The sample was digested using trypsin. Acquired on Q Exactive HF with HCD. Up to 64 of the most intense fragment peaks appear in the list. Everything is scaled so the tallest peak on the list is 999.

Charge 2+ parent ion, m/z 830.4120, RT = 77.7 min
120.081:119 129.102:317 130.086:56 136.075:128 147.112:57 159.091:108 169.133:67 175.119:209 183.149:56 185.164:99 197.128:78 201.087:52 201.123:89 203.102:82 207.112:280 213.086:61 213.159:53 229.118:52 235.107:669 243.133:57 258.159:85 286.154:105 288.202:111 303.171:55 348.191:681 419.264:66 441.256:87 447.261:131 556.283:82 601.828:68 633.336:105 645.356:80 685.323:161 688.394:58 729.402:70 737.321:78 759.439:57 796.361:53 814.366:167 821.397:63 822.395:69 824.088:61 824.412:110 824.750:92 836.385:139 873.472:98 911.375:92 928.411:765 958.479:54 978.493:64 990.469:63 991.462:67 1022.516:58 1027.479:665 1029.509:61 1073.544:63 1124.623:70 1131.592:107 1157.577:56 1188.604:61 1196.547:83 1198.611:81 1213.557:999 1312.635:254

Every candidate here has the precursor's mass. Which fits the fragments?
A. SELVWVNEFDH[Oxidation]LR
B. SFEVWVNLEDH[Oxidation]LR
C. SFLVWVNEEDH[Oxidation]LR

Candidate C, SFLVWVNEEDH[Oxidation]LR. Matched fragment ions of the b and y series: 4 for A, 6 for B and 14 for C.

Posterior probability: 90%
Annotation:
ion	m/z
imm F	120.081
imm W	159.091
y1	175.119
internal LV-CO	185.164
a2	207.112
internal LV	213.159
b2	235.107
internal VW-CO	258.159
internal VW	286.154
y2	288.202
b3	348.191
a4	419.264
y3	441.256
b4	447.261
y4	556.283
b5	633.336
y5	685.323
y6-H2O	796.361
y6	814.366
p-H2O++	821.397
y7	928.411
y8	1027.479
y9	1213.557
y10	1312.635